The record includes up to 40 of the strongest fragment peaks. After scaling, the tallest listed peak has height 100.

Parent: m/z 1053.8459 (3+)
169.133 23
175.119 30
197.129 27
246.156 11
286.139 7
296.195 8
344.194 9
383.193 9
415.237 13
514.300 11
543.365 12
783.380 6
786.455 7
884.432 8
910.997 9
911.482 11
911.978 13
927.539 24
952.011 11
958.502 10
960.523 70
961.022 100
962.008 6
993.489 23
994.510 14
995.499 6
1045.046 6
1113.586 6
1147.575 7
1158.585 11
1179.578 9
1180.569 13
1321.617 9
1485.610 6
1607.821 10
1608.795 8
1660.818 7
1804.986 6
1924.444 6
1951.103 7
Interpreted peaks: 175.12 y1; 543.37 y5; 786.46 y7; 958.50 y9; 1158.59 y11; 783.38 b8; 884.43 b9; 1660.82 y15-NH3; 1180.57 y22-NH3++; 383.19 b8-H2O++
Sequence: IHGFDAAATPTVSDVVEQYAEGDQDGVLVR
Confidence: 0.90
Calculated monoisotopic mass: 3158.5156 Da
Precursor error: +0.1 ppm
Share of listed intensity explained: 19%
Backbone bonds with an ion: 7 of 29
Protein match: GAF domain-containing protein (FQA18_13330, A0A558G8U6)
Residues the ladder does not order: I1-A8, P10-Y19, A20-E21, G22-D23, Q24-D25, G26-V29

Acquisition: The analysed material came from Haloferax volcanii. The protease here was trypsin. Acquisition: HCD on LTQ Orbitrap Velos.